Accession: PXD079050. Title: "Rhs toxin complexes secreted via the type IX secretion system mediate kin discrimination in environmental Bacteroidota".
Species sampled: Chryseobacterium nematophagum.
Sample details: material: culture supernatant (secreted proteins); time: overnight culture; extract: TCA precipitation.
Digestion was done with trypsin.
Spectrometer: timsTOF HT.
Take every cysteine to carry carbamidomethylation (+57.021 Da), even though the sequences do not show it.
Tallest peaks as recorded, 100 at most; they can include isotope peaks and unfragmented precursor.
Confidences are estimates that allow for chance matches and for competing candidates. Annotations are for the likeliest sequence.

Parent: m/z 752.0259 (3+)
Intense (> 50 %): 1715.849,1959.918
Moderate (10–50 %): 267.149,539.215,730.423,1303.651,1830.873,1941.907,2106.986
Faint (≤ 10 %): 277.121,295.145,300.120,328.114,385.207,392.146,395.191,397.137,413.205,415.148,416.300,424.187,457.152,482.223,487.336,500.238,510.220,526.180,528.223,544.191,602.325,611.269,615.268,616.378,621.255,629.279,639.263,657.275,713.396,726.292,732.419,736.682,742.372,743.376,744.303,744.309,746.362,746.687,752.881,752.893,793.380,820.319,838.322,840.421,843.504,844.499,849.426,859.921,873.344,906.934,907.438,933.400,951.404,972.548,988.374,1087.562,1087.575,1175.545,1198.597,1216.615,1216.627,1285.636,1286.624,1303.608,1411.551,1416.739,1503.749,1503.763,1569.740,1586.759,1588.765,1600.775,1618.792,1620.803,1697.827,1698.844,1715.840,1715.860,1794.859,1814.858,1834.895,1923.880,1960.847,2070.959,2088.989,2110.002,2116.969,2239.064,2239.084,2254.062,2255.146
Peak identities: 416.300 y3; 487.336 y4; 616.378 y5; 730.423 y6; 843.504 y7; 972.548 y8; 1087.575 y9; 1216.615 y10; 1303.651 y11; 1416.739 y12; 1503.763 y13; 1618.792 y14; 1715.849 y15; 1830.873 y16; 1959.918 y17; 2106.986 y18; 295.145 b2; 424.187 b3; 539.215 b4; 838.322 b7; 951.404 b8; 1411.551 b12; 713.396 y6-NH3; 1198.597 y10-H2O; 1285.636 y11-H2O; 1286.624 y11-NH3; 1600.775 y14-H2O; 1697.827 y15-H2O; 849.426 y15-H2O++; 906.934 y16-H2O++; 1941.907 y17-H2O; 2088.989 y18-H2O; 820.319 b7-H2O; 933.400 b8-H2O; 267.149 a2; 2254.062 precursor; 277.121 int. FE; 300.120 int. PDS; 328.114 int. DPD; 392.146 int. FED; 413.205 int. PDSI; 415.148 int. DPDS; 500.238 int. PDSIS; 629.279 int. PDSISE; 907.438 y16-H2O++ isotope; 1698.844 y15-H2O isotope
Proposed peptide: FFEDPDSISEDEINEALRK (near certain, 99%)
Mods: none | Molecular formula: C98H148N24O37 | Intensity explained: 84% | Backbone bonds with an ion: 16 of 18 | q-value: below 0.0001 | Observed mass: 2253.056 Da